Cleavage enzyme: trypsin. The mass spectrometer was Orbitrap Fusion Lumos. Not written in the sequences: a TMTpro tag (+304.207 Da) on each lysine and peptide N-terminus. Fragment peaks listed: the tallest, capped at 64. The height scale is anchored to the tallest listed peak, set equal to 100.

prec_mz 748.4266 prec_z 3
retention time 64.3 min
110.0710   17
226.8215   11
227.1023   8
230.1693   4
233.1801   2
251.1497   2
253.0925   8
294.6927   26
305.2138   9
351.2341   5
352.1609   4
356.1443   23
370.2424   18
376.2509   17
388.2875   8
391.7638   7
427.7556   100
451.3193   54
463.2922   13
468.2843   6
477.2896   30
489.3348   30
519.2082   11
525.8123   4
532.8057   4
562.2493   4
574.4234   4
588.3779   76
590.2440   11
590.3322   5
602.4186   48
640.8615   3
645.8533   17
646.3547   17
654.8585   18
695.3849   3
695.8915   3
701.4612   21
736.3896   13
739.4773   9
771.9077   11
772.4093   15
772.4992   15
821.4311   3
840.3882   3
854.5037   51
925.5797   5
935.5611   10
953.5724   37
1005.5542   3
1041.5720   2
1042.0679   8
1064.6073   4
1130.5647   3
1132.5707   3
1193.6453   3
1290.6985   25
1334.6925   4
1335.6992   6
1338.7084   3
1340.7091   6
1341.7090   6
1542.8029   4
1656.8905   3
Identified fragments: 451.32 -> y1 +K, 588.38 -> y2 +H, 294.69 -> y2++, 701.46 -> y3 +I, 351.23 -> y3++, 772.50 -> y4 +A, 935.56 -> y5 +Y, 468.28 -> y5++, 1064.61 -> y6 +E, 532.81 -> y6++, 1193.65 -> y7 +E, 1290.70 -> y8 +P, 645.85 -> y8++, 695.38 -> y9++ +V, 821.43 -> y11++ +HD, 376.25 -> b1 +A, 489.33 -> b2 +L, 602.42 -> b3 +I, 739.48 -> b4 +H, 370.24 -> b4++, 854.50 -> b5 +D, 427.76 -> b5++, 953.57 -> b6 +V, 477.29 -> b6++, 525.81 -> b7++ +P, 590.33 -> b8++ +E, 654.86 -> b9++ +E, 736.39 -> b10++ +Y, 1542.80 -> b11 +A, 771.91 -> b11++, 574.42 -> a3, 925.58 -> a6, 227.10 -> PE internal, 251.15 -> IH internal, 253.09 -> HD internal, 352.16 -> HDV internal, 356.14 -> PEE internal, 519.21 -> PEEY internal, 590.24 -> PEEYA internal, 110.07 -> Imm-H, 305.21 -> cleaved tag, 646.35 -> y8++ iso1, 695.89 -> y9++ iso1, 772.41 -> b11++ iso1
Rank 1: ALIHDVPEEYAIHK [almost certain, 99%]
Formula: C91[13C]14H165N21[15N]4O28
Neutral mass: 2242.258 Da